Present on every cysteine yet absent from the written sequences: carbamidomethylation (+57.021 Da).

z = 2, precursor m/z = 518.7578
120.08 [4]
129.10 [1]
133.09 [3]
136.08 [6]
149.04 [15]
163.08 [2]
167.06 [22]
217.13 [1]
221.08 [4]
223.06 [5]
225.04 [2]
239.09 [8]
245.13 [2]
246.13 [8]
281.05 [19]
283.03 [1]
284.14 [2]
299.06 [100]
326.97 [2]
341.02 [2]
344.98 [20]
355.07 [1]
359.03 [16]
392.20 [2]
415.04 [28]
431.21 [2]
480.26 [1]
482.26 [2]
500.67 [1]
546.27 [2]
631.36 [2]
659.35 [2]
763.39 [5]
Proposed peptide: CIPWFWK
Probability: 0.90
Theoretical neutral mass: 1035.5000 Da
Backbone bonds with an ion: 2 of 6
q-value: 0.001
Species: Drosophila melanogaster
Measured neutral mass: 1035.501 Da
Matched peaks:
  480.26 y3+
  763.39 y5+
  129.10 y1-H2O+
  246.13 a2+
  120.08 imm F

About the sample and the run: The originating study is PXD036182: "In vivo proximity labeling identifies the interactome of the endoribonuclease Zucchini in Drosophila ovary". Sample: Drosophila melanogaster. The sample: material: ovary; extract: streptavidin-enriched biotinylated peptides. Protein cleavage by trypsin. Acquisition: HCD on Orbitrap Eclipse.